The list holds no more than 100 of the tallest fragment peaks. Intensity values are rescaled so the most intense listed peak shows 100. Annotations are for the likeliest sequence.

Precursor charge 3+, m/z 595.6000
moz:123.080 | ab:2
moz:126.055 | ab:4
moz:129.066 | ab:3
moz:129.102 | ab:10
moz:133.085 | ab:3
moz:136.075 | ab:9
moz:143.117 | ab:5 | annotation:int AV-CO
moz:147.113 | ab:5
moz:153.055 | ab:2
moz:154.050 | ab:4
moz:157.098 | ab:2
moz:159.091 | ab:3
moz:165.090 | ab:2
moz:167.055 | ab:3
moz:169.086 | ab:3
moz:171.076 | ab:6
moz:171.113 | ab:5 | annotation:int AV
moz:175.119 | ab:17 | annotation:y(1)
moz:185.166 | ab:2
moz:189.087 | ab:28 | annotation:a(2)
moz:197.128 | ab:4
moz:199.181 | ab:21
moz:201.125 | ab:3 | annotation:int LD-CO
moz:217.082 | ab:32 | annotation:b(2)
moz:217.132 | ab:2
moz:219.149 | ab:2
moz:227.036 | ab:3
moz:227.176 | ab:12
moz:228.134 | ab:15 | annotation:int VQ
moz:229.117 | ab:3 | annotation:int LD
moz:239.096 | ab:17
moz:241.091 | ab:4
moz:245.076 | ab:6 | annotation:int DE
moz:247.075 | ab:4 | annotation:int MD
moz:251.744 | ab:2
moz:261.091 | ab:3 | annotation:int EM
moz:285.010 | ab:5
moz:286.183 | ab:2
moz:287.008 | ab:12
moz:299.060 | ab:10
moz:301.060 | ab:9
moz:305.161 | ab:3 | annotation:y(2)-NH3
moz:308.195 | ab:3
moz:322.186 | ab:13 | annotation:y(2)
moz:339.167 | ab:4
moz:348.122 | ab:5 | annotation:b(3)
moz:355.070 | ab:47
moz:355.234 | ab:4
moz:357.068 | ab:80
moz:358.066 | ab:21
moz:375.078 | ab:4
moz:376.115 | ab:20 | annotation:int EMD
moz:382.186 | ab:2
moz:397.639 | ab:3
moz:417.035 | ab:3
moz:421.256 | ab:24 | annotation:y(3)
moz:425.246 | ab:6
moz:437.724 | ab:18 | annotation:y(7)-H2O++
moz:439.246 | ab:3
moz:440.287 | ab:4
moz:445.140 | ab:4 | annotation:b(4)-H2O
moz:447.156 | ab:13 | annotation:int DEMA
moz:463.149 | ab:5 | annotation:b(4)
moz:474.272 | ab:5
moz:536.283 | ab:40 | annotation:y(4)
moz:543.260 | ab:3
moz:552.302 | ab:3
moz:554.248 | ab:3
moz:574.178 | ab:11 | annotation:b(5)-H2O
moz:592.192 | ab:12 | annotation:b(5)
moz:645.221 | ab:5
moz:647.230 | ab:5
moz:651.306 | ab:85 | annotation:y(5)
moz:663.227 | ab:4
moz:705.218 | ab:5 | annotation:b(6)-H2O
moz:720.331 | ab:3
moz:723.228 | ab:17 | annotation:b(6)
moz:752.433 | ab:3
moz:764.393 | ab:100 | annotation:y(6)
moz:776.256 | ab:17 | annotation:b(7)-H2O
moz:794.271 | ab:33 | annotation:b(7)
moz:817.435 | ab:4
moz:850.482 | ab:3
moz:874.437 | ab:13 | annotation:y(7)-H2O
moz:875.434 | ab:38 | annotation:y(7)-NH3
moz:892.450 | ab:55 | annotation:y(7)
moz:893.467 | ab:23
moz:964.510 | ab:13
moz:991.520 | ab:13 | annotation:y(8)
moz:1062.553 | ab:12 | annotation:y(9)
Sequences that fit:
* SEMDEMAVQLDDVFR [99%]
Monoisotopic mass: 1783.7757 Da; Precursor error: +1.4 ppm; Intensity explained: 61%; Cleavages seen: 13 of 14; Protein's organism: Homo sapiens; Precursor neutral mass: 1783.778 Da; Stretches of unproven order: S1-E2

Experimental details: Sampled organism(s): Homo sapiens. Conditions of this sample: strain: U2OS; treatment: hydroxyurea; time: 2 h; extract: His10-SUMO-2 conjugate purification (denaturing). Protease for the digest: trypsin. Peptides were fragmented with HCD.